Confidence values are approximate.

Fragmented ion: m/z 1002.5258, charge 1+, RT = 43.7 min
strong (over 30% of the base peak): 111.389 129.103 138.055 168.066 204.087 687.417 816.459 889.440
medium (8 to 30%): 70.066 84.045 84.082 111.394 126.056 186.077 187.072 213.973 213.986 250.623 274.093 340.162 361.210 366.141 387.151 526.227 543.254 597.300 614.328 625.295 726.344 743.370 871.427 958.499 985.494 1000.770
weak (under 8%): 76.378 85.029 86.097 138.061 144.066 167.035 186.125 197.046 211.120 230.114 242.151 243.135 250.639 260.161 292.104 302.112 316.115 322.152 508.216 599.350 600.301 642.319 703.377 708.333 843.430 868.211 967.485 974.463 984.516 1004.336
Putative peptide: GEEARVTQL (0.99)
PTMs: none | Chemical formula: C41H71N13O16 | Calculated monoisotopic mass: 1001.5142 Da | Precursor error: +4.3 ppm | Bond coverage: 7 of 8 | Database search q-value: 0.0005 | Organism: Homo sapiens | Measured neutral mass: 1001.519 Da
Explained peaks: 687.417 [y6], 816.459 [y7], 543.254 [b5], 526.227 [b5-NH3], 625.295 [b6-NH3], 187.072 [b2], 985.494 [p-NH3], 387.151 [b4], 871.427 [b8], 614.328 [a6], 84.045 [imm(E-H2O)], 726.344 [b7-NH3], 361.210 [y3], 743.370 [b7], 984.516 [p-H2O], 316.115 [b3], 642.319 [b6], 260.161 [y2], 242.151 [y2-H2O], 599.350 [y5-NH3], 86.097 [imm(L/I)], 843.430 [a8]

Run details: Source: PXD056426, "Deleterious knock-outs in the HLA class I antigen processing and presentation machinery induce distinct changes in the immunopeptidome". Derived from Homo sapiens. Recorded for this sample: strain: HAP1; material: cultured cells; extract: HLA class I immunopeptides (W6/32 immunoprecipitation). No protease was used to prepare these peptides. The spectra come from Q Exactive HF, and fragmentation was by HCD.